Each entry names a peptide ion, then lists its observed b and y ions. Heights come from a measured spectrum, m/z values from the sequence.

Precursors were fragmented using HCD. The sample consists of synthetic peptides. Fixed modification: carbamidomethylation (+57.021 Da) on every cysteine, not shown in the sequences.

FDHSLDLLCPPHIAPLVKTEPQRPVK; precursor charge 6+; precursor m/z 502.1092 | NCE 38
147.113	16	y1
167.117	6	y4+++
200.584	1	b3++
242.154	2	y6+++
244.100	4	b4++
246.181	3	y2
263.103	2	b2
285.168	1	y7+++
343.234	10	y3
358.156	11	b6++
361.549	1	y9+++
362.727	40	y6++
400.162	45	b3
414.698	2	b7++
427.248	2	y7++
464.617	10	y12+++
477.772	14	y8++
487.194	33	b4
488.296	7	y13+++
499.335	7	y4
541.819	28	y9++
571.677	17	y15+++
591.354	14	y10++
600.278	10	b5
604.028	13	y16+++
627.394	8	y5
636.379	21	y17+++
647.896	6	y11++
689.723	4	y18+++
696.422	29	y12++
715.305	50	b6
716.838	2	b12++
724.446	100	y6
731.941	17	y13++
788.483	10	y14++
808.898	2	b14++
828.389	15	b7
853.489	24	y7
857.012	6	y15++
905.539	9	y16++
941.473	3	b8
954.065	6	y17++
954.537	69	y8
1082.632	19	y9
1181.700	7	y10
1294.784	2	y11
1391.837	8	y12
1462.874	5	y13
1575.958	1	y14

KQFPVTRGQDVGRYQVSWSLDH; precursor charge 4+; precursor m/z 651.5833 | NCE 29
156.077	100	y1
257.161	6	b2
271.104	12	y2
351.203	2	b6++
384.188	2	y3
404.229	8	b3
471.220	4	y4
579.307	2	b10++
711.704	2	b18+++
723.860	13	y12++
734.035	46	y19+++
744.331	4	y6
781.373	3	y13++
783.057	59	y20+++
816.752	13	b21+++
825.744	47	y21+++

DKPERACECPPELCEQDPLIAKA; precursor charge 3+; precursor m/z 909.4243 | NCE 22
218.150	17	y2
289.187	30	y3
402.271	13	y4
573.737	29	b9++
612.408	55	y6
622.263	34	b10++
735.311	51	b12++
790.903	100	y14++
791.853	42	b13++
871.868	19	b14++
984.536	12	y9
1000.419	21	b16++
1057.932	57	b17++
1144.567	23	y10
1146.467	25	b9
1163.001	21	b19++
1219.543	22	b20++
1242.072	36	y21++
1255.061	32	b21++

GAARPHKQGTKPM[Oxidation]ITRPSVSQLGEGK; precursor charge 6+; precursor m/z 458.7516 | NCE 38
129.066	14	b2
147.113	34	y1
200.103	5	b3
204.134	100	y2
252.145	4	y5++
316.174	6	y6++
333.177	13	y3
356.204	16	b4
359.709	34	b7++
390.198	77	y4
410.567	3	b12+++
423.738	22	b8++
502.773	11	b10++
503.282	25	y5
539.287	7	y15+++
566.820	20	b11++
590.316	44	b6
644.351	11	b18+++
677.362	7	y19+++
677.374	7	b19+++
686.383	9	y13++
706.385	10	b20+++
718.411	11	b7
903.491	6	b9
1004.538	4	b10
1132.633	4	b11

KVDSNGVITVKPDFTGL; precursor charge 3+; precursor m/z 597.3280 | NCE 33
132.102	100	y1
189.123	98	y2
228.171	10	b2
272.640	4	b5++
290.171	11	y3
301.151	8	b6++
343.198	11	b3
350.685	3	b7++
430.230	6	b4
437.239	2	y4
457.751	6	b9++
544.273	9	b5
601.294	58	b6
649.319	32	y6
677.372	11	b13++
700.362	70	b7
750.906	3	b14++
777.414	20	y7
801.430	6	b15++
813.446	21	b8
829.941	4	b16++
831.441	10	y16++
876.483	10	y8
914.494	8	b9
977.530	21	y9
1013.563	14	b10
1090.614	7	y10
1141.658	2	b11

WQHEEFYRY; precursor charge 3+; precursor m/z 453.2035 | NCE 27
182.081	19	y1
251.126	4	y3++
291.127	2	b4++
315.145	1	b2
324.661	14	y4++
338.182	39	y2
355.648	4	b5++
429.182	1	b6++
452.204	10	b3
501.246	100	y3
522.233	36	y7++
581.247	4	b4
586.262	21	y8++
648.314	74	y4
710.289	4	b5
777.357	32	y5
857.358	1	b6
906.399	34	y6
1043.458	1	y7

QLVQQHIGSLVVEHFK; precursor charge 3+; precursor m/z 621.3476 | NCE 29
147.113	24	y1
242.150	24	b2
294.181	21	y2
341.218	15	b3
367.701	4	b6++
379.713	5	y6++
431.240	30	y3
508.282	14	y9++
560.283	26	y4
633.354	25	y11++
659.351	83	y5
697.383	7	y12++
758.420	51	y6
761.412	28	y13++
810.946	94	y14++
867.489	17	y15++
871.504	9	y7
958.536	15	y8
1015.557	100	y9
1128.641	18	y10

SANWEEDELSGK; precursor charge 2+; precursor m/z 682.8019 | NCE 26
147.113	2	y1
159.076	18	b2
204.134	13	y2
273.119	19	b3
291.166	25	y3
404.250	9	y4
459.199	12	b4
533.293	8	y5
546.746	11	y9++
588.241	7	b5
603.767	26	y10++
639.286	2	y11++
648.320	17	y6
717.284	1	b6
777.362	52	y7
832.311	1	b7
906.405	100	y8
961.353	2	b8
1074.438	3	b9
1092.484	54	y9
1161.469	1	b10
1206.527	16	y10

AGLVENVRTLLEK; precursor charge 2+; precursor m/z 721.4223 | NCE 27
129.066	3	b2
147.113	73	y1
242.150	100	b3
276.155	72	y2
341.218	30	b4
389.239	48	y3
470.261	13	b5
470.764	6	b9++
486.795	10	y8++
502.324	7	y4
527.306	14	b10++
551.317	24	y9++
583.848	16	b11++
600.851	67	y10++
603.371	16	y5
648.370	13	b12++
657.393	45	y11++
683.372	9	b7
685.904	33	y12++
759.472	34	y6
839.473	18	b8
858.541	15	y7
940.521	12	b9
972.584	40	y8
1053.605	42	b10
1101.626	85	y9
1166.689	82	b11
1200.695	27	y10
1295.732	74	b12
1313.779	13	y11

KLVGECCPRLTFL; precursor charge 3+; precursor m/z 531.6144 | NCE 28
132.102	37	y1
242.186	3	b2
279.170	14	y2
341.255	4	b3
344.178	1	b6++
373.732	2	y6++
398.276	1	b4
527.319	5	b5
533.762	1	y8++
550.771	4	b9++
607.313	7	b10++
657.836	69	b11++
687.349	4	b6
731.371	100	b12++
746.456	13	y6
847.380	1	b7
906.487	2	y7

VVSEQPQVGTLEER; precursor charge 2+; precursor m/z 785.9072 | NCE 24
175.119	2	y1
199.144	15	b2
286.176	7	b3
304.162	4	y2
415.219	9	b4
433.204	5	y3
466.246	1	y8++
514.772	15	y9++
543.277	32	b5
546.288	4	y4
578.801	9	y10++
640.330	1	b6
643.323	2	y11++
647.336	3	y5
686.839	14	y12++
704.357	28	y6
736.373	2	y13++
768.389	5	b7
803.426	7	y7
867.457	7	b8
924.479	1	b9
931.484	3	y8
1025.526	1	b10
1028.537	100	y9
1138.610	1	b11
1156.596	10	y10
1267.653	1	b12
1285.638	3	y11
1372.670	11	y12
1396.695	1	b13
1471.739	1	y13

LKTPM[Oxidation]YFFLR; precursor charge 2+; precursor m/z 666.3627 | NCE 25
175.119	5	y1
242.186	92	b2
288.203	2	y2
343.234	61	b3
435.271	3	y3
440.287	1	b4
446.723	2	y6++
495.249	38	y7++
545.773	44	y8++
582.340	4	y4
587.322	1	b5
609.821	22	y9++
745.403	5	y5
750.385	1	b6
892.439	3	y6
897.454	1	b7
989.491	100	y7
1044.522	1	b8
1090.539	71	y8
1157.606	2	b9
1218.634	1	y9